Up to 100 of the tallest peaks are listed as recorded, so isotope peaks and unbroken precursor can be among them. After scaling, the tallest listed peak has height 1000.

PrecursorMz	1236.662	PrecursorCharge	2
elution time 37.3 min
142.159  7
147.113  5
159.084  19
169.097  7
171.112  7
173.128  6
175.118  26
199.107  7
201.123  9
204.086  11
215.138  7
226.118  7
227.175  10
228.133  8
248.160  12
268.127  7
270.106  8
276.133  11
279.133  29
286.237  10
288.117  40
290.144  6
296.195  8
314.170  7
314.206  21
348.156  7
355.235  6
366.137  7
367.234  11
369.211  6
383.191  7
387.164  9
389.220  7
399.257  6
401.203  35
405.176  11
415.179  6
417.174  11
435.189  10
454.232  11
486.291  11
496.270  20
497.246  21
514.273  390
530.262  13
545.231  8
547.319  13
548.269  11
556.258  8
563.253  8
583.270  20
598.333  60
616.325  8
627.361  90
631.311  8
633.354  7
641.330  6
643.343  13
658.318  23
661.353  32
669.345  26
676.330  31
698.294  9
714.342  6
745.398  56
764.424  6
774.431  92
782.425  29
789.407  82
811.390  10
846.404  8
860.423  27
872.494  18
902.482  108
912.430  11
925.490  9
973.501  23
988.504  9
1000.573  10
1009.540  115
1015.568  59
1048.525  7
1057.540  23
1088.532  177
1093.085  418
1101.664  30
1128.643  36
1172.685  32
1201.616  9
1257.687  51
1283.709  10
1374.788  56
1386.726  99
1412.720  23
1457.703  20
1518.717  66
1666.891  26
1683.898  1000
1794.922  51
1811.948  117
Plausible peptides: {"LLSAEFQPSLEELIQFLPQNR": "near certain, 99%"}
Monoisotopic mass: 2471.3060 Da
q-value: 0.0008
Species: Arabidopsis thaliana
Precursor neutral mass: 2471.309 Da
Residues the ladder does not order: A4-F6, P8-S9, P18-N20
Marked peaks: 173.13 = int. LS-28; 175.12 = y(1); 201.12 = int. LS; 226.12 = int. QP; 227.18 = b(2); 270.11 = int. SAE-18; 276.13 = int. FQ; 288.12 = int. SAE; 296.20 = b(3)-18; 314.21 = b(3); 348.16 = int. AEF; 355.24 = int. LIQ; 367.23 = b(4)-18; 387.16 = int. EFQ-18; 389.22 = int. IQF; 401.20 = int. LSAE; 405.18 = int. EFQ; 435.19 = int. SAEF; 496.27 = b(5)-18; 497.25 = y(4)-17; 514.27 = y(4); 556.26 = int. PSLEE; 627.36 = y(5); 633.35 = a(6); 643.34 = b(6)-18; 661.35 = b(6); 669.35 = int. PSLEEL; 774.43 = y(6); 789.41 = b(7); 902.48 = y(7); 973.50 = b(9); 1015.57 = y(8); 1128.64 = y(9); 1257.69 = y(10); 1386.73 = y(11); 1666.89 = y(14)-17; 1683.90 = y(14); 1794.92 = y(15)-17; 1811.95 = y(15)

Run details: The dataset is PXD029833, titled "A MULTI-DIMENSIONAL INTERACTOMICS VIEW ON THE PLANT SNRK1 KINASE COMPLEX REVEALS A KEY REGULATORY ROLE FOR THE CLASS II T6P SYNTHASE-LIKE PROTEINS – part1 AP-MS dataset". Species of origin: Arabidopsis thaliana. Enzymatic digestion was performed using trypsin.